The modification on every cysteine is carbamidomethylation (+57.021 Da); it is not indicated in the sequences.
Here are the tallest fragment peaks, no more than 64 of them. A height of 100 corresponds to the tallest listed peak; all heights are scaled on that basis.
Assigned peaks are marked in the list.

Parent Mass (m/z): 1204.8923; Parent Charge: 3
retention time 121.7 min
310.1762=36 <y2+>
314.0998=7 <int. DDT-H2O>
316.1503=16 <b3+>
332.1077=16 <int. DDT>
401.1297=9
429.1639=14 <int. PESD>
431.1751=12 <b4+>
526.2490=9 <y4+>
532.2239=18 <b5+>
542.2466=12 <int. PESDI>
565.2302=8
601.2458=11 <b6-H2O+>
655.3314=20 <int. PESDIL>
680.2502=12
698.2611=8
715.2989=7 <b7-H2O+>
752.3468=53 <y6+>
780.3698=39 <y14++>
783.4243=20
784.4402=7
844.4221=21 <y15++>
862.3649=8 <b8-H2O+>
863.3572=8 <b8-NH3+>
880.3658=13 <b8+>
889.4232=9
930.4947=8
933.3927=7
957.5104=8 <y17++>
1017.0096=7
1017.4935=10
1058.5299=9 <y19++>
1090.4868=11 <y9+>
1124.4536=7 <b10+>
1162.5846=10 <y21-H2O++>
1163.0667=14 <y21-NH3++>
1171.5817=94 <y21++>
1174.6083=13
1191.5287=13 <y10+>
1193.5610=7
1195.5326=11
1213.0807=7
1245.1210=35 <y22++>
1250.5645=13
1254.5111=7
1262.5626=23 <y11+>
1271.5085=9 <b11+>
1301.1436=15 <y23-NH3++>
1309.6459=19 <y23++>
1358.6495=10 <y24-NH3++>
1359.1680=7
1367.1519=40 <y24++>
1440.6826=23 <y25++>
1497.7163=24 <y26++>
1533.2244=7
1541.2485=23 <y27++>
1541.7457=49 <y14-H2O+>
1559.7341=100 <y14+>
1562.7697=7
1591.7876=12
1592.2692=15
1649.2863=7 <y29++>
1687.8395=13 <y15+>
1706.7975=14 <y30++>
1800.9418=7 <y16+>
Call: SIDDTSNFDEFPESDILKPTVATSNHPETDYK - very high
Mods: none | Molecular formula: C157H234N38O60 | Precursor mass error: +3.4 ppm | Share of listed intensity explained: 81% | Bond coverage: 21 of 31 | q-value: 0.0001 | Protein match: Serine/threonine-protein kinase 38 (STK38, Q15208) | Position in protein: 403-434 | Species: Homo sapiens | Observed mass: 3611.655 Da | Stretches of unproven order: S1-I2, P12-E13, S14-D15, P19-V21, S24-H26, P27-E28, T29-D30, Y31-K32

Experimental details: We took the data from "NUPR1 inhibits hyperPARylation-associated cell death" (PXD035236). Material from Homo sapiens was analysed. Recorded for this sample: strain: MiaPaCa-2; material: cell lysate immunoprecipitate; genotype: Flag-NUPR1 overexpression; treatment: glucose starvation; time: 24 h; extract: anti-Flag immunoprecipitation. Digested with trypsin. Mass spectrometer: Q Exactive Plus. Fragmentation method: HCD.